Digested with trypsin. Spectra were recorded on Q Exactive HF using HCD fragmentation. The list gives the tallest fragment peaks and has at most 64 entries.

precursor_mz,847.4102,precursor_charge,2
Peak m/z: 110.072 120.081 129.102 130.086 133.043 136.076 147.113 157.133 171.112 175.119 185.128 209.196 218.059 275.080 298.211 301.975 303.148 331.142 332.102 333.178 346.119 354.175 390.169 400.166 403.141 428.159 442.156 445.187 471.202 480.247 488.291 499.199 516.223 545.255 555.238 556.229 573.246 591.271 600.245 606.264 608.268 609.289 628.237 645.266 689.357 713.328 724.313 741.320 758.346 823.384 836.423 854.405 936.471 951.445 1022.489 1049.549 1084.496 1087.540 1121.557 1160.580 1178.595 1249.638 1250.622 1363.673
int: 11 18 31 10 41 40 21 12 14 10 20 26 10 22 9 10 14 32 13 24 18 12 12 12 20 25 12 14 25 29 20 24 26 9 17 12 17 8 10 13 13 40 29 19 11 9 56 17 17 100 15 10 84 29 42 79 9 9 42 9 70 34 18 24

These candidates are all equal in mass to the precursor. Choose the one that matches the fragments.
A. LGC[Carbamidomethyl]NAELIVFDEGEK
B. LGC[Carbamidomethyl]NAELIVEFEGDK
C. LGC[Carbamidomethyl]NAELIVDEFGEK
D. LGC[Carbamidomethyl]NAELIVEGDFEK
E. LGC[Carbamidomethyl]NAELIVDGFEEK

Best fit: C
How many b and y ions does each candidate match? 15 for A, 14 for B, 17 for C, 14 for D and 15 for E.

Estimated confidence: 99%
Peak identities:
ion	m/z
F immonium	120.081
y1-18	129.102
y1-17	130.086
C(cam) immonium	133.043
y1	147.113
b2	171.112
int GC[Carbamidomethyl]	218.059
int C[Carbamidomethyl]N	275.080
a3	303.148
b3	331.142
int GC[Carbamidomethyl]N	332.102
y3	333.178
int C[Carbamidomethyl]NA	346.119
int GC[Carbamidomethyl]NA	403.141
b4-17	428.159
b4	445.187
y4	480.247
b5-17	499.199
b5	516.223
y5-18	591.271
y5	609.289
b6-17	628.237
b6	645.266
y6	724.313
b7-17	741.320
b7	758.346
y7	823.384
b8-17	854.405
y8	936.471
y9	1049.549
y10-18	1160.580
y10	1178.595
y11	1249.638
y12	1363.673